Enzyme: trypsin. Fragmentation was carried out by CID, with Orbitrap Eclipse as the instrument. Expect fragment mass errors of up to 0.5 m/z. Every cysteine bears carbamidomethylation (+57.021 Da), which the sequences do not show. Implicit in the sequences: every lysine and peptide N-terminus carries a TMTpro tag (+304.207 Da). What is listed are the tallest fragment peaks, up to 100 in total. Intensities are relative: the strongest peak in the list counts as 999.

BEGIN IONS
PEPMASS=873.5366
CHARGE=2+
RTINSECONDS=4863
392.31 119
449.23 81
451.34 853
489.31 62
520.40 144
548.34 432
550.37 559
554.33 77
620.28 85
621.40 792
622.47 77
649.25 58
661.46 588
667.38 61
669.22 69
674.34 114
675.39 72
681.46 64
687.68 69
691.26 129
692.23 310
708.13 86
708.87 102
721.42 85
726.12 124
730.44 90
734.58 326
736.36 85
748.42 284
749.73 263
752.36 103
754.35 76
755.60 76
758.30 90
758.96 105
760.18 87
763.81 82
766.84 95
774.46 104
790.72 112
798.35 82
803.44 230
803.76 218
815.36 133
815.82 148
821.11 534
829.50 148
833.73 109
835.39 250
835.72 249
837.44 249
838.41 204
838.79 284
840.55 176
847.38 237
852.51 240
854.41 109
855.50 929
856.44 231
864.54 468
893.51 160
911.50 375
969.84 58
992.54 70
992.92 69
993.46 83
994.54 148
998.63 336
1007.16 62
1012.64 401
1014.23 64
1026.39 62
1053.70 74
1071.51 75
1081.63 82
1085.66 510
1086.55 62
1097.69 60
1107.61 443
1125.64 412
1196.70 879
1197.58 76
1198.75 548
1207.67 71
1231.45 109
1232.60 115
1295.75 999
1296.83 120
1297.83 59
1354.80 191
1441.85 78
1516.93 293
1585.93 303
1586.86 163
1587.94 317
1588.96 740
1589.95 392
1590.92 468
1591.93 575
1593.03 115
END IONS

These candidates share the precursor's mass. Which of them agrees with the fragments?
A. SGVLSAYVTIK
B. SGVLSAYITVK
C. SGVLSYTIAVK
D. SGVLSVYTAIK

Answer: C

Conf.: almost certain
Assigned peaks:
451.34  y(1) +K
550.37  y(2) +V
621.40  y(3) +A
734.58  y(4) +I
998.63  y(6) +YT
1085.66  y(7) +S
1198.75  y(8) +L
1354.80  y(10) +GV
392.31  b(1) +S
449.23  b(2) +G
548.34  b(3) +V
661.46  b(4) +L
748.42  b(5) +S
911.50  b(6) +Y
1012.64  b(7) +T
1125.64  b(8) +I
1196.70  b(9) +A
1295.75  b(10) +V
730.44  b(5)-H2O
893.51  b(6)-H2O
994.54  b(7)-H2O
1107.61  b(8)-H2O
520.40  a(3)
1097.69  a(8)
864.54  precursor-H2O(2+)
622.47  y(3) M+1
1086.55  y(7) M+1
1197.58  b(9) M+1
1296.83  b(10) M+1